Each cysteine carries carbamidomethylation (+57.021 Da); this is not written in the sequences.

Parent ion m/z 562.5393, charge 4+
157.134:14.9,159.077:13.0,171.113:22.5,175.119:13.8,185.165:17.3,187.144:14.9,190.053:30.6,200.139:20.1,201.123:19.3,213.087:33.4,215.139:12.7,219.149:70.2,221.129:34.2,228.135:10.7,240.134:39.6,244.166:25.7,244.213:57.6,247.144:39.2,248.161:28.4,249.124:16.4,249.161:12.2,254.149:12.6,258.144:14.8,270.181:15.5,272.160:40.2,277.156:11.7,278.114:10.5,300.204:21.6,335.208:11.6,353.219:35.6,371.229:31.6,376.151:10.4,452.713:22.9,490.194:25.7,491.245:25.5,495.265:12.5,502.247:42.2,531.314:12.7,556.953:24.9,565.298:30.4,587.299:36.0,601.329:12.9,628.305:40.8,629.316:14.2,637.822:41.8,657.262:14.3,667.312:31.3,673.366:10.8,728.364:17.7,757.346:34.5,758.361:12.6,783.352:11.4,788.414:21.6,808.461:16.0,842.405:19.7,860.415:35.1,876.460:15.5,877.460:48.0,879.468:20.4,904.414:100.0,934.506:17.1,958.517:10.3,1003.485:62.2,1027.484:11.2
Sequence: EKLPDYNITGIVFEHNETK
Est. probability: 0.99
Alternative assignments: none
Formula: C101H155N25O33
Theoretical neutral mass: 2246.1219 Da
Cleavages seen: 11 of 18
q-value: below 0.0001
Species: Entamoeba histolytica
Observed mass: 2246.128 Da
Order not fixed by the main ion series: E1-K2, P4-N7, G10-I11, N16-E17, T18-K19
Fragment assignments:
904.414,y(7)
219.149,VF-CO internal
1003.485,y(8)
502.247,y(8)²⁺
637.822,y(11)²⁺
628.305,y(5)
272.160,ITG internal
240.134,b(2)-H2O
247.144,VF internal
587.299,y(10)²⁺
353.219,b(3)-H2O
860.415,b(7)
757.346,y(6)
213.087,PD internal
371.229,b(3)
565.298,b(5)-H2O
248.161,y(2)
490.194,PDYN internal
491.245,y(4)
452.713,y(7)²⁺
171.113,GI internal
200.139,NI-CO internal
842.405,b(7)-H2O
728.364,b(6)-H2O
270.181,GIV internal
187.144,IT-CO internal
258.144,b(2)
159.077,TG internal
215.139,IT internal
254.149,ITG-H2O internal
228.135,NI internal
278.114,YN internal
376.151,PDY internal

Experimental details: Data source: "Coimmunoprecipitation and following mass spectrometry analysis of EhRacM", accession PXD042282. Species of origin: Entamoeba histolytica HM-1:IMSS. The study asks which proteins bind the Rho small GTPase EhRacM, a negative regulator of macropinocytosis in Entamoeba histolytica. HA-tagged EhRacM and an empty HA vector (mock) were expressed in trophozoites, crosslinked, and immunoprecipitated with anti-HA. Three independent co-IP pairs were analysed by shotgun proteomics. The sample: strain: HM-1:IMSS; material: trophozoites; genotype: HA-EhRacM overexpression; treatment: DSP crosslinking; medium: BIS medium; extract: anti-HA co-immunoprecipitation eluate. Proteins were proteolysed with trypsin. Data were collected on Orbitrap Fusion Lumos.